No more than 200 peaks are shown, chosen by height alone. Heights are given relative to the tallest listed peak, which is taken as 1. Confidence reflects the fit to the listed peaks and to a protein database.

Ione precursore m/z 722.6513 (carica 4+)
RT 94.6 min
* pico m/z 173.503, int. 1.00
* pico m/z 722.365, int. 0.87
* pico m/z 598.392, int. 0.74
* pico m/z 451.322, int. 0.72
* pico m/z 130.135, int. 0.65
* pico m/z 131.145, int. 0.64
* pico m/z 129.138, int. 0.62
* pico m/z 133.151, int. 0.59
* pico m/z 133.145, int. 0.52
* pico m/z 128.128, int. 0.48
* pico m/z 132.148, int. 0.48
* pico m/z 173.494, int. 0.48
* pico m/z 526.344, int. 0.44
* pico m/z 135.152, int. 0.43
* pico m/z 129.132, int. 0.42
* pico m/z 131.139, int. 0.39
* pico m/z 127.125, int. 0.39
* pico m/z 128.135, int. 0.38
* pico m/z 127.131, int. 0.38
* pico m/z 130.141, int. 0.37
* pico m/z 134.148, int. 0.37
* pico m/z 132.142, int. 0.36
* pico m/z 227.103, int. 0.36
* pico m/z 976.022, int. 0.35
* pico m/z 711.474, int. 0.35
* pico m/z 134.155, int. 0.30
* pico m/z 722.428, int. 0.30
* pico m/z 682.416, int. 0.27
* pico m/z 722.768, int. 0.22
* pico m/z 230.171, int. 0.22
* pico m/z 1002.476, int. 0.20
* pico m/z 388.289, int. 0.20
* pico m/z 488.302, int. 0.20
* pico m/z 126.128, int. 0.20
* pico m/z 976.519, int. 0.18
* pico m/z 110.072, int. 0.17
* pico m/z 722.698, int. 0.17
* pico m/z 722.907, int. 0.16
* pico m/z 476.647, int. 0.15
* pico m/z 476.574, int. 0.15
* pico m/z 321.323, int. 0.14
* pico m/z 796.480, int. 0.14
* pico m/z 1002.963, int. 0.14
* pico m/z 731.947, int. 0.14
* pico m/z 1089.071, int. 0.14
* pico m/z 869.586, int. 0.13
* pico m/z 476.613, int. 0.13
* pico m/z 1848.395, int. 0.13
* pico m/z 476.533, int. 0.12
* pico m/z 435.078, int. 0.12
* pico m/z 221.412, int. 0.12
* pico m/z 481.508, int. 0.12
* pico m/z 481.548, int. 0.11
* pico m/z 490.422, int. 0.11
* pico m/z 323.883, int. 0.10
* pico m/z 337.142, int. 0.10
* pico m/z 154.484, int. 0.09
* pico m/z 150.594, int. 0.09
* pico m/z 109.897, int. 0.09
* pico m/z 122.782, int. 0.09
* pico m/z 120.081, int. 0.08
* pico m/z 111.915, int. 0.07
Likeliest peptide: [+304.2071]-KEGK[+304.2071]PTNVEEDDPELFK[+304.2071]
Probability correct: 90%
Other candidates: K[+304.2071]EGK[+304.2071]PTNVEEDDPELFK[+304.2071] [10%]
Elemental formula: C110[13C]21H210N24[15N]6O41; Calculated monoisotopic mass: 2886.5796 Da; Mass error: -1.2 ppm; Protein match: DnaJ homolog subfamily C member 8 (Dnajc8, Q6NZB0); Protein positions: 143-159; Observed mass: 2886.576 Da
Fragment matches (best match): 598.392 -> y2; 451.322 -> y1; 130.135 -> tag reporter; 131.145 -> tag reporter; 129.138 -> tag reporter; 133.151 -> tag reporter; 133.145 -> tag reporter; 128.128 -> tag reporter; 132.148 -> tag reporter; 526.344 -> b4^2+; 135.152 -> tag reporter; 129.132 -> tag reporter; 131.139 -> tag reporter; 127.125 -> tag reporter; 128.135 -> tag reporter; 127.131 -> tag reporter; 130.141 -> tag reporter; 134.148 -> tag reporter; 132.142 -> tag reporter; 227.103 -> internal PE; 976.022 -> b12^2+; 711.474 -> y3; 134.155 -> tag reporter; 682.416 -> b7^2+; 488.302 -> b8^3+; 126.128 -> tag reporter; 976.519 -> b12^2+ isotope; 796.480 -> b9^2+; 731.947 -> b8^2+; 1089.071 -> b14^2+; 120.081 -> imm F

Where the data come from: Origin (species): Mus musculus. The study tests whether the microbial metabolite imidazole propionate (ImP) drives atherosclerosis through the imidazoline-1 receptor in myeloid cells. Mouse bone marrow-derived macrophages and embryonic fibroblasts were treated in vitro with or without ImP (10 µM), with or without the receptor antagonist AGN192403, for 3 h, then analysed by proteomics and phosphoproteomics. Enzyme used for proteolysis: trypsin. MS2 spectra: HCD, acquired on Orbitrap Fusion.